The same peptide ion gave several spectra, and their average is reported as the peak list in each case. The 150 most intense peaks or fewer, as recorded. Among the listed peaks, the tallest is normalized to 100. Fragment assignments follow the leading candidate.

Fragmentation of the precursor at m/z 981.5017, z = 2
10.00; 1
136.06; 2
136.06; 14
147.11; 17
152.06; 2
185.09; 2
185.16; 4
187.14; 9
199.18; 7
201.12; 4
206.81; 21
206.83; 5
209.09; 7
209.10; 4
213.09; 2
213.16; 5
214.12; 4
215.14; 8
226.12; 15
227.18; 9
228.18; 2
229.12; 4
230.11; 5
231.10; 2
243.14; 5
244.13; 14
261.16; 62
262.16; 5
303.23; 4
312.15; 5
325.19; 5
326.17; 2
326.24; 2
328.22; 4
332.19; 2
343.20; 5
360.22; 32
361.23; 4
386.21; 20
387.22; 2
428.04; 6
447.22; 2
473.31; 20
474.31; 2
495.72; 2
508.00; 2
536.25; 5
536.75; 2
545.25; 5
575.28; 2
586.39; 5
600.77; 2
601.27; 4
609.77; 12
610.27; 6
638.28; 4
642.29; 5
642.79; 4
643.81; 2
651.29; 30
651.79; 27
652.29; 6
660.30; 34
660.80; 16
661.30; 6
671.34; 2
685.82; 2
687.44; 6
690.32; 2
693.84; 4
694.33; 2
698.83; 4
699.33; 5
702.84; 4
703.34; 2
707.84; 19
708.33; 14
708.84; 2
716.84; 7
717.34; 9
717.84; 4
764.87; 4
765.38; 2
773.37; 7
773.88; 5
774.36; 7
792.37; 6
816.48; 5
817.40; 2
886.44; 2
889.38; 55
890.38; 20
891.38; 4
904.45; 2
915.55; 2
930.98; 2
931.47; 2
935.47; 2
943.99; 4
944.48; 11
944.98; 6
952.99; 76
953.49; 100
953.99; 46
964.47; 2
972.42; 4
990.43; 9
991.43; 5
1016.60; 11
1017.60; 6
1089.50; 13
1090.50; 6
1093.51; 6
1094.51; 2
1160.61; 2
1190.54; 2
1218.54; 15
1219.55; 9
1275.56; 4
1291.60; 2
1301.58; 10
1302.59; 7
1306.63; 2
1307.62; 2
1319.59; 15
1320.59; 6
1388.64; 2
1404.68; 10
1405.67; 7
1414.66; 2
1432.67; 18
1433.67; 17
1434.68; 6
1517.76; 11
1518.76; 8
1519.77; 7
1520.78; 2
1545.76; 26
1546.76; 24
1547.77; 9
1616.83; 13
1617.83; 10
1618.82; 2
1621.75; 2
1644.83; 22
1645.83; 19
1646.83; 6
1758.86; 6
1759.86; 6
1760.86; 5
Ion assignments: y1 at 147.11 | y2 at 261.16 | y3 at 360.22 | y4 at 473.31 | y5 at 586.39 | y6 at 687.44 | y7 at 816.48 | y8 at 915.55 | y9 at 1016.60 | y16(2+) at 930.98 | b2 at 230.11 | b3 at 386.21 | b6 at 671.34 | b11 at 1275.56 | b11(2+) at 638.28 | y2-H2O at 243.14 | y2-NH3 at 244.13 | y3-NH3 at 343.20 | b2-NH3 at 213.09 | LLV internal at 326.24 | TLL internal at 328.22 | y2 iso1 at 262.16 | y3 iso1 at 361.23 | b3 iso1 at 387.22 | y4 iso1 at 474.31 | y16(2+) iso1 at 931.47 | y9 iso1 at 1017.60
Candidate: TQRPSTC(cam)N(deam)TVETLLVNK, confident
PTMs: carbamidomethylation on C7 and deamidation on N8; Calculated monoisotopic mass: 1960.9888 Da; Cleavages seen: 13 of 16; Organism: Escherichia coli; Order not fixed by the main ion series: P4-T6, C7-N8

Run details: Species of origin: Escherichia coli. For these spectra the fragmentation method was HCD.